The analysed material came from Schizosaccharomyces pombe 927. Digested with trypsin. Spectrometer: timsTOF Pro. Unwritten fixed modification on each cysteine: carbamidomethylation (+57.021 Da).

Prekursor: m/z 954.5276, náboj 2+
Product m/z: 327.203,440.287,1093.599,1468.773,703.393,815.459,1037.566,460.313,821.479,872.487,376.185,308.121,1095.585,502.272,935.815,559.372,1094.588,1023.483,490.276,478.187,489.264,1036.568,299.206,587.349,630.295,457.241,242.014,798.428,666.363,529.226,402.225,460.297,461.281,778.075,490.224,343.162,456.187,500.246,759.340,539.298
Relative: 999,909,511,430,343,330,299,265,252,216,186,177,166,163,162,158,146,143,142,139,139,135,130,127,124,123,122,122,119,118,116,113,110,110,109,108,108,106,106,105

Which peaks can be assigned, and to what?
460.313 y4; 821.479 y7 +FDV; 490.276 y9^2+ +GT; 1036.568 y10 +G; 1093.599 y11 +G; 1468.773 y14 +FDL; 327.203 b3 +NVL; 440.287 b4 +I; 587.349 b5 +F; 815.459 b7 +DL; 872.487 b8 +G; 299.206 a3; 343.162 internal-DLGG; 376.185 internal-IFD

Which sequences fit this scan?
1. NVLIFDLGGGTFDVSLLK	99%

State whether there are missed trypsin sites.
None.

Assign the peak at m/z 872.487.
The ion b8 accounts for m/z 872.487: the first 8 residues (NVLIFDLG), charge 1+.